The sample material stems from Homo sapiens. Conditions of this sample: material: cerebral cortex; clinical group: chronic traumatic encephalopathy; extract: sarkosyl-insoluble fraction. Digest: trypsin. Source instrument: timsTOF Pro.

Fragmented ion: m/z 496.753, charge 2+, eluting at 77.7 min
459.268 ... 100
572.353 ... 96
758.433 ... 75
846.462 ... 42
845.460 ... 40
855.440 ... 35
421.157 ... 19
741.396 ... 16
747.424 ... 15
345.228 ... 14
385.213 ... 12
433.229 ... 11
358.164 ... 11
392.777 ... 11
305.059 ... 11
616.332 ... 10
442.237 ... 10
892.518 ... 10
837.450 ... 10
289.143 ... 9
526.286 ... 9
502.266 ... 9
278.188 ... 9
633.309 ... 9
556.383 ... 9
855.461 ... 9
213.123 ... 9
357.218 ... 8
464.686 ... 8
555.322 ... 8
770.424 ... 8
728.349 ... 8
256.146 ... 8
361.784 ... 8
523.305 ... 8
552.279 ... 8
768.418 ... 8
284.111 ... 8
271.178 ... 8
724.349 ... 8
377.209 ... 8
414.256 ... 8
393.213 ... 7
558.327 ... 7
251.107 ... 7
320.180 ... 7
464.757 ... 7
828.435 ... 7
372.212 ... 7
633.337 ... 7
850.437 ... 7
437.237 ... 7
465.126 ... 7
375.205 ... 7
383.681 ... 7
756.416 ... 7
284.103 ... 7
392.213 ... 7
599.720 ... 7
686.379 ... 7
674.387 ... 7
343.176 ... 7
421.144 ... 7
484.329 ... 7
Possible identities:
* M(ox)SWINGIR: 0.99
Modifications: oxidation on M1; Monoisotopic mass: 991.4909 Da; Matched intensity: 49%; Protein match: Spectrin alpha chain, non-erythrocytic 1 (SPTAN1, Q13813); Position in protein: 1352-1359
Explained peaks: y3 +GIR at 345.228; y4 +N at 459.268; y5 +I at 572.353; y6 +W at 758.433; y7 +S at 845.460; b3 +M(ox)SW at 421.157; y2-17 at 271.178; y4-17 at 442.237; y5-17 at 555.322; y6-17 at 741.396; y7-17 at 828.435; p-64^2+ at 464.757; y7 isotope at 846.462